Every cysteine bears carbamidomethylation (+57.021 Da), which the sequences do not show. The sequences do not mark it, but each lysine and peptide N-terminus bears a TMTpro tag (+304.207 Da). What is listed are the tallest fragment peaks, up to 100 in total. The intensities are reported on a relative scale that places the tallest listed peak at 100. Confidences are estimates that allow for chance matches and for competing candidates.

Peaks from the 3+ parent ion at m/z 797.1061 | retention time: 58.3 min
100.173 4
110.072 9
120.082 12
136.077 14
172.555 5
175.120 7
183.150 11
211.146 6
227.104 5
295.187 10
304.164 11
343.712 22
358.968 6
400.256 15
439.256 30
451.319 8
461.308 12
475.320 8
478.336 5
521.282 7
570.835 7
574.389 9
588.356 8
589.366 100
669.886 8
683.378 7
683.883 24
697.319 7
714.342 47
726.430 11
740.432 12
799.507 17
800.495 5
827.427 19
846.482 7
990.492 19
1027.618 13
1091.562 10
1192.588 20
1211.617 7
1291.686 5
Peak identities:
- 589.366: b3
- 714.342: y6
- 439.256: internal PLLD
- 1192.588: y10
- 827.427: y7
- 990.492: y8
- 799.507: b5
- 136.077: imm. Y
- 1027.618: b7
- 461.308: b2
- 183.150: internal PL-CO
- 304.164: y2
- 175.120: y1
- 697.319: y6-NH3
- 211.146: internal PL
- 227.104: internal PE
Proposed sequence: GVQPLLDAVTTYLPSPEER
Est. probability: 99%
Modified residues: only the fixed ones; Molecular formula: C101[13C]7H174N24[15N]2O34; Calculated mass: 2388.2861 Da; Share of listed intensity explained: 60%; Protein: Ribosome-releasing factor 2, mitochondrial (Gfm2, Q8R2Q4); Residues: 337-355; Species: Mus musculus; Measured neutral mass: 2388.296 Da; Order taken from the database: G1-V2, P4-L5, L6-D7, A8-V9, P14-E17

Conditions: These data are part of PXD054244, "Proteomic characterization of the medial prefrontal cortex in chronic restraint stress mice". Species: Mus musculus. Experimental condition: material: medial prefrontal cortex. The protein sample was treated with trypsin for digestion. The experiment used Orbitrap Fusion Lumos as its mass spectrometer.